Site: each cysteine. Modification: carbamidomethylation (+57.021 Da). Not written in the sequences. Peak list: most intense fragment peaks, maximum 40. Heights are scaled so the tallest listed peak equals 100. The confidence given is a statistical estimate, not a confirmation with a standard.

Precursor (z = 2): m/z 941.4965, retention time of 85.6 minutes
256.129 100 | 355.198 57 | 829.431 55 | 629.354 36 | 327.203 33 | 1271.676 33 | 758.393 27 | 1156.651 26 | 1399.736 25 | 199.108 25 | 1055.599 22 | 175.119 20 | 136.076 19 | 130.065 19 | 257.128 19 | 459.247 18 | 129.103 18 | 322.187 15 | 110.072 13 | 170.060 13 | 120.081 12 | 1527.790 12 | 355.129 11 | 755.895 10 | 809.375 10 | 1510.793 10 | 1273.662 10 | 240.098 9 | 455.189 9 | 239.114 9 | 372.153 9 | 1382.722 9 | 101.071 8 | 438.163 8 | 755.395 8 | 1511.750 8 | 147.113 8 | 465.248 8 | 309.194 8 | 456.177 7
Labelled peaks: immonium Q (101.07); immonium H (110.07); immonium F (120.08); y(1) (175.12); b(2) (199.11); b(3) (256.13); y(2) (322.19); a(4) (327.20); b(4) (355.20); internal-QQD (372.15); y(3) (459.25); b(5)-H2O (465.25); y(5) (629.35); y(13)-H2O^2 (755.40); y(13)-H2O^2+i (755.90); y(6) (758.39); b(8)-H2O (809.38); y(7) (829.43); y(9) (1055.60); y(10) (1156.65); y(11) (1271.68); y(12) (1399.74); y(13) (1527.79)
Best hit: (+27.99)-IGGVQQDTILAEGLHFR (confidence 85%)
Formula: C83H132N24O26
Mass error: +2.1 ppm
Share of listed intensity explained: 75%
Cleavages seen: 13 of 16
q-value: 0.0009
From protein: Prohibitin-2 (PHB2, Q99623)
Location: 55-71
Species: Homo sapiens
Observed mass: 1880.978 Da
Order taken from the database: I1-G2, G13-L14

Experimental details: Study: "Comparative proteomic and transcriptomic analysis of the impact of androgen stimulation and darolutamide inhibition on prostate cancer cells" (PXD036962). Material from Homo sapiens was analysed. Androgen-sensitive VCaP prostate cancer cells were stimulated with the synthetic androgen R1881 and treated with the AR antagonist darolutamide, and profiled by label-free proteomics at two time points. The study compares protein responses with transcript responses to androgen stimulation and AR inhibition. Experimental condition: strain: VCaP; material: prostate cancer cell line. Cleaved with trypsin. Instrument: Q Exactive Plus, HCD.